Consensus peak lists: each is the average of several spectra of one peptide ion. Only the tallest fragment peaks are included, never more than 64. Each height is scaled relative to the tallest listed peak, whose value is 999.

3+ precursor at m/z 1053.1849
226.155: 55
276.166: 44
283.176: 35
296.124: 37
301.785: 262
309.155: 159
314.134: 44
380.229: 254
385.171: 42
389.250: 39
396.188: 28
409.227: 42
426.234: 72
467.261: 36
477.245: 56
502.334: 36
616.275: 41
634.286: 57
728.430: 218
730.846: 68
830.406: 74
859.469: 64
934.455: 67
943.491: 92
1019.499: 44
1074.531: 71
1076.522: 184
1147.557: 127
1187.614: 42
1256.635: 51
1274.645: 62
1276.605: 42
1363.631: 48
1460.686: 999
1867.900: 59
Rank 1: LATM(+15.99)SNPVLM(+15.99)LSPGPGVPSEAGC(+57.02)MPELLTR
Confidence: 90%
Monoisotopic mass: 3156.5328 Da; Matched intensity: 71%; Cleavages seen: 15 of 29
Assignments: y2 = 276.166, internal-PSE-18 = 296.124, internal-PGPG = 309.155, internal-PSE = 314.134, internal-PSEA = 385.171, y3 = 389.250, y4 = 502.334, b6-18 = 616.275, b6 = 634.286, y6 = 728.430, y13(2+) = 730.846, b8 = 830.406, y7 = 859.469, y18(2+) = 934.455, b9 = 943.491, y8 = 1019.499, y9 = 1076.522, y10 = 1147.557, y11 = 1276.605, y12 = 1363.631, y13 = 1460.686, y18 = 1867.900

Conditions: The material is from Escherichia coli. The peptide ions were fragmented by HCD.